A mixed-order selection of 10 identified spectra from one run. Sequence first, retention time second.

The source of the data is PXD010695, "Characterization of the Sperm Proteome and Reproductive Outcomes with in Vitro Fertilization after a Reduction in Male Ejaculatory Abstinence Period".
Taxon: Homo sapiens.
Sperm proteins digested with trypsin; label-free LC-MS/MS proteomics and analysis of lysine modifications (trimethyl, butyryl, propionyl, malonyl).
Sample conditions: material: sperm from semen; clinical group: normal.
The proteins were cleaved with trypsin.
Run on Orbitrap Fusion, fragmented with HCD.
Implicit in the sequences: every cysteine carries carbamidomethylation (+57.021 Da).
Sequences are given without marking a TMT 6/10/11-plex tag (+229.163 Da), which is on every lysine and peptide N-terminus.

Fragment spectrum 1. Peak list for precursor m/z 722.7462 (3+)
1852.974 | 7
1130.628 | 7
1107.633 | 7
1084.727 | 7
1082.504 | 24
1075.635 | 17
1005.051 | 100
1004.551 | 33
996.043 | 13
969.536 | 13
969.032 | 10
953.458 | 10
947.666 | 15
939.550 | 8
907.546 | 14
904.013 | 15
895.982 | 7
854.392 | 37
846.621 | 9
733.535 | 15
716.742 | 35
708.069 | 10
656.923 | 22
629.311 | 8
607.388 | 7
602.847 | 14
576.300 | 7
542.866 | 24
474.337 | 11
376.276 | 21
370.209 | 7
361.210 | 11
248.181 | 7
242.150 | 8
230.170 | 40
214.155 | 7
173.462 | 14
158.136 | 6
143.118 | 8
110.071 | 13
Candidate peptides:
1. MTNYDVEHTIKK 99%
Matched peaks:
376.28 y1
733.54 y2
846.62 y3
947.67 y4
474.34 y4(2+)
1084.73 y5
542.87 y5(2+)
607.39 y6(2+)
656.92 y7(2+)
361.21 b1
576.30 b3
854.39 b5
953.46 b6
1082.50 b7
895.98 b11(2+)
716.74 prec-H2O(3+)
110.07 immonium H
230.17 intact tag
RT (min): 20.0

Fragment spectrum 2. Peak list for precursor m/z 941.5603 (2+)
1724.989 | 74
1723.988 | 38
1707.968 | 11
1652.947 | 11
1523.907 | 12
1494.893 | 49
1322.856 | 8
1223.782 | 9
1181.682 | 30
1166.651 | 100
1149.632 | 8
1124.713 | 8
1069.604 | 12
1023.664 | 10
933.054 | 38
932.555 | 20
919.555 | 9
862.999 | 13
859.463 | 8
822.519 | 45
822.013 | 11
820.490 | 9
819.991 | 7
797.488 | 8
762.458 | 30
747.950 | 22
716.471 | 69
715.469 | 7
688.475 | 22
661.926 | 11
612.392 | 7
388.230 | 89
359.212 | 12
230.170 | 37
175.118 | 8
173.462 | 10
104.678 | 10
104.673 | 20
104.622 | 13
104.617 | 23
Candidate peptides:
1. EKPPITVVGDVGGR 99%
Matched peaks:
175.12 y1
388.23 y4
859.46 y9
1069.60 y11
1166.65 y12
1523.91 y13
762.46 y13(2+)
359.21 b1
716.47 b2
1023.66 b5
1124.71 b6
1223.78 b7
612.39 b7(2+)
1322.86 b8
661.93 b8(2+)
1494.89 b10
747.95 b10(2+)
797.49 b11(2+)
1149.63 y12-NH3
688.48 a2
932.56 prec-H2O(2+)
933.05 prec-NH3(2+)
230.17 intact tag
RT (min): 20.9

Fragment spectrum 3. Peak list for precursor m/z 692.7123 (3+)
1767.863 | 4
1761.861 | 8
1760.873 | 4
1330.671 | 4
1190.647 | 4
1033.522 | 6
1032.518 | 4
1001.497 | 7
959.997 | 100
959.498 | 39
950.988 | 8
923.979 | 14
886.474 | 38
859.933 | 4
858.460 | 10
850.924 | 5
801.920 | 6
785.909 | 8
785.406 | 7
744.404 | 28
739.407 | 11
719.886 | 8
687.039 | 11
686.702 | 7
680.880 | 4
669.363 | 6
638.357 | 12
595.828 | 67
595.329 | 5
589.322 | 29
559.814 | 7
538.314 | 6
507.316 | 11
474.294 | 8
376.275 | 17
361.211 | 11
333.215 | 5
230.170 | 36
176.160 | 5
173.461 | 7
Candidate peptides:
1. MLDKEDFTMMK 99%
Matched peaks:
376.28 y1
507.32 y2
638.36 y3
739.41 y4
886.47 y5
1001.50 y6
744.40 y8(2+)
801.92 y9(2+)
858.46 y10(2+)
361.21 b1
474.29 b2
589.32 b3
538.31 b5(2+)
1190.65 b6
595.83 b6(2+)
669.36 b7(2+)
719.89 b8(2+)
785.41 b9(2+)
850.92 b10(2+)
333.22 a1
686.70 prec-H2O(3+)
687.04 prec-NH3(3+)
230.17 intact tag
785.91 b9(2+) isotope
RT (min): 28.4

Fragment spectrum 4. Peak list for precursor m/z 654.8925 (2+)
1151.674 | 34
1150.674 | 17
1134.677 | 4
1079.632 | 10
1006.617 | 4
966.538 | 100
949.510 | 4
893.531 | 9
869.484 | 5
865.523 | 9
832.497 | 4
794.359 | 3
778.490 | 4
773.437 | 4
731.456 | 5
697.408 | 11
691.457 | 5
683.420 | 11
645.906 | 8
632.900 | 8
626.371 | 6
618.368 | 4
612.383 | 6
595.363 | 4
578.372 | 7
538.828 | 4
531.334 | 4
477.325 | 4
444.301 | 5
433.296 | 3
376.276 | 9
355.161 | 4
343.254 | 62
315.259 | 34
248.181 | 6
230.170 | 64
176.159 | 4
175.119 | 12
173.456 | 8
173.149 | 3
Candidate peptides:
1. LPGEAPVIQR 90%
Matched peaks:
175.12 y1
612.38 y5
683.42 y6
869.48 y8
966.54 y9
343.25 b1
626.37 b4
697.41 b5
893.53 b7
1006.62 b8
1134.68 b9
949.51 y9-NH3
315.26 a1
355.16 internal PGEA
230.17 intact tag
Another precursor seems to contribute: LTSSLTTK (2+), giving y1 376.28, b2 444.30, y2 477.33, b3 531.33, y3 578.37, b4 618.37, y4 691.46, y5 778.49, b6 832.50, y6 865.52
RT (min): 21.0

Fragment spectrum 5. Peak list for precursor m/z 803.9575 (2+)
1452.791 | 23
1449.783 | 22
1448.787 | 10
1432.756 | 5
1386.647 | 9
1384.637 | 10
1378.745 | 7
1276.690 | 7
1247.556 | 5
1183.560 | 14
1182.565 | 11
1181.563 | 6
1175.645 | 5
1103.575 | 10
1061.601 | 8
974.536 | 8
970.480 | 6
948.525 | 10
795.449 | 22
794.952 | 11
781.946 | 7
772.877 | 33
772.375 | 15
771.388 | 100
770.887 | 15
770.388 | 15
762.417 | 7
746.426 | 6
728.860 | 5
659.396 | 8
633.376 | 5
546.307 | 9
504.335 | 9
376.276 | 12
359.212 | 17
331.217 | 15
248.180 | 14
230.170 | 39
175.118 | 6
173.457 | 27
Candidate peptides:
1. TTNLSVEEQK 99%
Matched peaks:
376.28 y1
504.34 y2
633.38 y3
762.42 y4
948.53 y6
1061.60 y7
1175.65 y8
1276.69 y9
331.22 b1
546.31 b3
659.40 b4
746.43 b5
974.54 b7
1103.58 b8
794.95 prec-H2O(2+)
795.45 prec-NH3(2+)
230.17 intact tag
RT (min): 18.0

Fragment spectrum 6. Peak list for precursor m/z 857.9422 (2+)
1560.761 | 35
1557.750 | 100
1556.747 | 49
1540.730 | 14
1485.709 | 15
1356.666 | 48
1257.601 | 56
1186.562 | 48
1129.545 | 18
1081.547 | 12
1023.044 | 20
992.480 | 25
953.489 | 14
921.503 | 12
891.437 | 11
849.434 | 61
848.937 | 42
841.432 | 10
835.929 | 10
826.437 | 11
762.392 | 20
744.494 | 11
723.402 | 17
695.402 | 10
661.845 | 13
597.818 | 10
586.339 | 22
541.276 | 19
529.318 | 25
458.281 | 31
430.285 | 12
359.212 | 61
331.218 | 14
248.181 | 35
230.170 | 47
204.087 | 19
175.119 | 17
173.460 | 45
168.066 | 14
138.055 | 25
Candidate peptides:
1. EVAGHTEQLQMSR 99%
Matched peaks:
175.12 y1
762.39 y6
891.44 y7
992.48 y8
1129.55 y9
1186.56 y10
1257.60 y11
1356.67 y12
359.21 b1
458.28 b2
529.32 b3
586.34 b4
723.40 b5
953.49 b7
1081.55 b8
541.28 b8(2+)
597.82 b9(2+)
661.85 b10(2+)
331.22 a1
430.29 a2
695.40 a5
848.94 prec-H2O(2+)
849.43 prec-NH3(2+)
230.17 intact tag
RT (min): 14.9

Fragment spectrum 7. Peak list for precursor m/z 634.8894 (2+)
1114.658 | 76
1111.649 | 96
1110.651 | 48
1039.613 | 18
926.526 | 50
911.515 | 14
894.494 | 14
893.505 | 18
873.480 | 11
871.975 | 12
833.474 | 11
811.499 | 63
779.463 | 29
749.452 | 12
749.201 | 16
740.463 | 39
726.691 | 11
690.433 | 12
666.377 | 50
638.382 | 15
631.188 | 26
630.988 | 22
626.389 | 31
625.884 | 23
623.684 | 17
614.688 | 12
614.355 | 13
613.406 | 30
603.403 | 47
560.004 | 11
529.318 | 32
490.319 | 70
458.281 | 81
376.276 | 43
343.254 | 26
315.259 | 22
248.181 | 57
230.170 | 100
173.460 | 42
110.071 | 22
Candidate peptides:
1. IDAHLNK 99%
Matched peaks:
376.28 y1
490.32 y2
603.40 y3
740.46 y4
811.50 y5
926.53 y6
343.25 b1
458.28 b2
529.32 b3
666.38 b4
779.46 b5
893.51 b6
315.26 a1
638.38 a4
625.88 prec-H2O(2+)
110.07 immonium H
230.17 intact tag
626.39 prec-H2O(2+) isotope
RT (min): 17.2

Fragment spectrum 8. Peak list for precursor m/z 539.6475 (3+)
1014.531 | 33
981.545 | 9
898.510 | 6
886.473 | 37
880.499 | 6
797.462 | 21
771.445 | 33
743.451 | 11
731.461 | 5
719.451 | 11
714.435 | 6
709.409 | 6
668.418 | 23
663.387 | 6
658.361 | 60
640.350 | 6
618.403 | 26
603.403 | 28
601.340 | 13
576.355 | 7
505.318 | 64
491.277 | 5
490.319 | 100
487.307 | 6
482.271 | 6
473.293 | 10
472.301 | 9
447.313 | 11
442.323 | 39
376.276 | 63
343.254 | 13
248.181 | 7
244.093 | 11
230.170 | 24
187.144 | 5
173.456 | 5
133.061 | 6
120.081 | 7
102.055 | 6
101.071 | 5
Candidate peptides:
1. IEEGLDQINK 99%
Matched peaks:
376.28 y1
490.32 y2
603.40 y3
731.46 y4
343.25 b1
472.30 b2
601.34 b3
658.36 b4
771.45 b5
886.47 b6
1014.53 b7
473.29 y2-NH3
714.44 y4-NH3
640.35 b4-H2O
743.45 a5
244.09 internal DQ
101.07 immonium Q
102.06 immonium E
230.17 intact tag
Another precursor seems to contribute: LVPEETTLEK (3+), giving b2 442.32, y2 505.32, y3 618.40, b4 668.42, y4 719.45, b5 797.46, b6 898.51
RT (min): 24.2

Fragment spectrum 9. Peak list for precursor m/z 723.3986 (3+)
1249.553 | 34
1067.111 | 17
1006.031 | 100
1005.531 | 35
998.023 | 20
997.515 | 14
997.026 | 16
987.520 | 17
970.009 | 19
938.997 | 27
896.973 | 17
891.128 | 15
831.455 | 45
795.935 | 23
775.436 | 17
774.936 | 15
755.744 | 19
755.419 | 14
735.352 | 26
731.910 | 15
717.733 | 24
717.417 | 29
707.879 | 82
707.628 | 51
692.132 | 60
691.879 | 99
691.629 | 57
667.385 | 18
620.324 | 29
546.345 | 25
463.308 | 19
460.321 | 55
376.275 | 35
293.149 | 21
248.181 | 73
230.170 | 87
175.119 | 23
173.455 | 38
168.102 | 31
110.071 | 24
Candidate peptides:
1. FQDDNVEGDKVSK 99%
Matched peaks:
376.28 y1
463.31 y2
460.32 y4(2+)
546.35 y6(2+)
717.42 y9(2+)
774.94 y10(2+)
620.32 b3
735.35 b4
1249.55 b9
230.17 intact tag
775.44 y10(2+) isotope
RT (min): 19.6

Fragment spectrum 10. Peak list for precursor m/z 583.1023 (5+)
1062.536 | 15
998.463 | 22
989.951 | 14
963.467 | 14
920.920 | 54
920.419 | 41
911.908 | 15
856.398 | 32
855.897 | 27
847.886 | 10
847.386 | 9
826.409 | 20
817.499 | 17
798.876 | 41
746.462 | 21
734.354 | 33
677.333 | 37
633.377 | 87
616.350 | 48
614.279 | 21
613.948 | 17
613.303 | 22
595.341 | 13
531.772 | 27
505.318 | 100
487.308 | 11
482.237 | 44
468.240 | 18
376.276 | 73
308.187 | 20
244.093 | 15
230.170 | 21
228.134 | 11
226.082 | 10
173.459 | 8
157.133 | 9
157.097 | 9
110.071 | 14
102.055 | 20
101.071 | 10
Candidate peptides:
1. HIDCAHVYQNENEVGVAIQEK 99%
Matched peaks:
376.28 y1
505.32 y2
633.38 y3
746.46 y4
817.50 y5
595.34 b3
826.41 b5
963.47 b6
482.24 b6(2+)
1062.54 b7
531.77 b7(2+)
613.30 b8(2+)
677.33 b9(2+)
734.35 b10(2+)
798.88 b11(2+)
855.90 b12(2+)
920.42 b13(2+)
613.95 b13(3+)
998.46 b15(2+)
487.31 y2-H2O
616.35 y3-NH3
308.19 y3-H2O(2+)
847.39 b12-NH3(2+)
911.91 b13-NH3(2+)
989.95 b15-NH3(2+)
157.10 internal VG
226.08 internal NE-H2O
228.13 internal GVA
244.09 internal NE
101.07 immonium Q
102.06 immonium E
110.07 immonium H
230.17 intact tag
614.28 b13(3+) isotope
847.89 b12-NH3(2+) isotope
856.40 b12(2+) isotope
920.92 b13(2+) isotope
RT (min): 20.7